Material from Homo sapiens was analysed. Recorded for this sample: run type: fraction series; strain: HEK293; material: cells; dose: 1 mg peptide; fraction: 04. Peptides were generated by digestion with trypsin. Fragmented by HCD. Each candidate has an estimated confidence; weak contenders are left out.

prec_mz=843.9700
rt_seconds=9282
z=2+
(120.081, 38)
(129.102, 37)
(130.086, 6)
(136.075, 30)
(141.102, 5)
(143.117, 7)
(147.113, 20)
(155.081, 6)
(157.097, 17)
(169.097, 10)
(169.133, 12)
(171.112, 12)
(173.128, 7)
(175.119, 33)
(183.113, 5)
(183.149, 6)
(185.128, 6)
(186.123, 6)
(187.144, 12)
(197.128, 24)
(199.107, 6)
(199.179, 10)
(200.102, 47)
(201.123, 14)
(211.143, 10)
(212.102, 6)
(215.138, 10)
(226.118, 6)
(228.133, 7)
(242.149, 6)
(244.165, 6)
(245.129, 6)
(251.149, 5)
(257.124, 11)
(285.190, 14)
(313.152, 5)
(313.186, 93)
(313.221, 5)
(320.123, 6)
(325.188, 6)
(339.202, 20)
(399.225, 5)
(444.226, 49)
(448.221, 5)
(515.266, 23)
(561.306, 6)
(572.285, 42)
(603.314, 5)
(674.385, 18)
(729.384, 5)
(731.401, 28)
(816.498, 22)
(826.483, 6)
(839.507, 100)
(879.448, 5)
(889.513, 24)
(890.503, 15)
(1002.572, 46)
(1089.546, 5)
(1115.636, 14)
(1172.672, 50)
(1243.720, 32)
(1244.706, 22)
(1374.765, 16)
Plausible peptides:
- (+43.01)-GVLMAGLYPNLIQVR [0.99]
Mass error: -1.9 ppm | Bonds covered: 8 of 14 | Source protein: ATP-dependent RNA helicase DHX30 (DHX30, Q7L2E3) | Protein positions: 1017-1031 | Precursor neutral mass: 1685.925 Da
Labelled peaks: 136.075 (imm. Y), 143.117 (int(GL-CO)), 171.112 (int(GL)), 175.119 (y1+), 200.102 (b2+), 212.102 (int(PN)), 228.133 (int(NL)), 242.149 (int(IQ)), 245.129 (int(LM)), 285.190 (a3+), 313.186 (b3+), 325.188 (int(PNL)), 444.226 (b4+), 515.266 (b5+), 572.285 (b6+), 839.507 (y7+), 1002.572 (y8+), 1172.672 (y10+), 1243.720 (y11+), 1374.765 (y12+)